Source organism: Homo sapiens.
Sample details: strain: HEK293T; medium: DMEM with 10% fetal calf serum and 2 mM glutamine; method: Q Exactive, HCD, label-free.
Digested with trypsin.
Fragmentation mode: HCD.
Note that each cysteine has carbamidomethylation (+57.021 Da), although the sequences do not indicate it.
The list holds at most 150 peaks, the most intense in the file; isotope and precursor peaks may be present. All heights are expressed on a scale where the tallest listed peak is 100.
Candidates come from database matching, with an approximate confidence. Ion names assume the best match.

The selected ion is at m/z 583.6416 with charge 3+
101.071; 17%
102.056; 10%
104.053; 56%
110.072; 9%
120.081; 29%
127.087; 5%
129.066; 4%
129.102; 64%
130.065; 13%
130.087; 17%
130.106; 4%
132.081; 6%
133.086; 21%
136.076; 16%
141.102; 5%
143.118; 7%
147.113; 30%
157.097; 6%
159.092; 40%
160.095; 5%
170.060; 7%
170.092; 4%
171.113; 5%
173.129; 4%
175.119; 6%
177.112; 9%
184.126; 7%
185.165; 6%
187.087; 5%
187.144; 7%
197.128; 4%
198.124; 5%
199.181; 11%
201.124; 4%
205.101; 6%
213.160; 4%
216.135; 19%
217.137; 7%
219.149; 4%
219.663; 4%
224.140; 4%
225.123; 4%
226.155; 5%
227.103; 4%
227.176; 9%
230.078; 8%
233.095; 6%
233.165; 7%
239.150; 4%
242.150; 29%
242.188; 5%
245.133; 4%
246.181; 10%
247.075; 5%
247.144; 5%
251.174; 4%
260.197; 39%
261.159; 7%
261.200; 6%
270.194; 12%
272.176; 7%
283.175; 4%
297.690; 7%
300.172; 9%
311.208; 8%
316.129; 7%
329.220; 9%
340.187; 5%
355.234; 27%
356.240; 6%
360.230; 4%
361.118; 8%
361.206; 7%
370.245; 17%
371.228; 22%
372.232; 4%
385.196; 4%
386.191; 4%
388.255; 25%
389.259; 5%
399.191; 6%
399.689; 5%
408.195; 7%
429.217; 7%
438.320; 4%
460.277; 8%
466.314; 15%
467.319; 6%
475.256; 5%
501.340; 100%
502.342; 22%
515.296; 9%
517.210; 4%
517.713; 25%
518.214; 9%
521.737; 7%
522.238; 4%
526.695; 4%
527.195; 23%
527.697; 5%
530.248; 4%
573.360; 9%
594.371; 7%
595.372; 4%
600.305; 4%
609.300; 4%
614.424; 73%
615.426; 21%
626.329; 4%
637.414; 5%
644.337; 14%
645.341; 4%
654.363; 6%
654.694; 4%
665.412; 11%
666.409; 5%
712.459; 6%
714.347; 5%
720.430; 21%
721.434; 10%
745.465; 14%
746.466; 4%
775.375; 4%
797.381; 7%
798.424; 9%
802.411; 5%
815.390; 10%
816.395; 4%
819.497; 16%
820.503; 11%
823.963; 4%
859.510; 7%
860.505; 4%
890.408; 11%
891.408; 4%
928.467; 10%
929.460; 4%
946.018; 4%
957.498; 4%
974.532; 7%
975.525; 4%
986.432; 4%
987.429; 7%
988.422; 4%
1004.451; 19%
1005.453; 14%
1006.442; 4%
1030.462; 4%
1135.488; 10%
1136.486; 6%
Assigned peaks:
y1 +K: 147.113
y2 +I: 260.197
y3 +Q: 388.255
y4 +I: 501.340
y4++: 251.174
y5 +L: 614.424
y6 +M: 745.465
y7 +N: 859.510
y8 +D: 974.532
b2 +SK: 216.135
b3 +L: 329.220
b4 +W: 515.296
b5 +E: 644.337
b6 +M: 775.375
b7 +D: 890.408
b8 +N: 1004.451
b9 +M: 1135.488
y1-H2O: 129.102
y1-NH3: 130.087
y2-H2O: 242.188
y3-H2O: 370.245
y3-NH3: 371.228
y8-NH3: 957.498
y10-NH3++: 609.300
b2-H2O: 198.124
b3-H2O: 311.208
b5-H2O: 626.329
b8-H2O: 986.432
b8-NH3: 987.429
internal-LI-CO: 199.181
internal-ML-CO: 217.137
internal-LI: 227.176
internal-DN: 230.078
internal-IQ: 242.150
internal-ML: 245.133
internal-MD: 247.075
internal-LW-CO: 272.176
internal-LW: 300.172
internal-WE: 316.129
internal-LIQ: 355.234
internal-MDN: 361.118
Q immonium: 101.071
E immonium: 102.056
M immonium: 104.053
W immonium: 159.092
y1-H2O iso1: 130.106
W immonium iso1: 160.095
y2 iso1: 261.200
internal-LIQ iso1: 356.240
y3-NH3 iso1: 372.232
y3 iso1: 389.259
y4 iso1: 502.342
y5 iso1: 615.426
b5 iso1: 645.341
y6 iso1: 746.466
b7 iso1: 891.408
b8 iso1: 1005.453
b9 iso1: 1136.486
Peptide candidates:
* SKLWEMDNMLIQIK, probability 99%
Intensity explained: 58%
Precursor neutral mass: 1747.903 Da
Looks chimeric with: RIPVQAVWAGWGHASENPKLPELLLK (5+), giving b2 270.194, b4 466.314, b5 594.371, b6 665.412, y6 712.459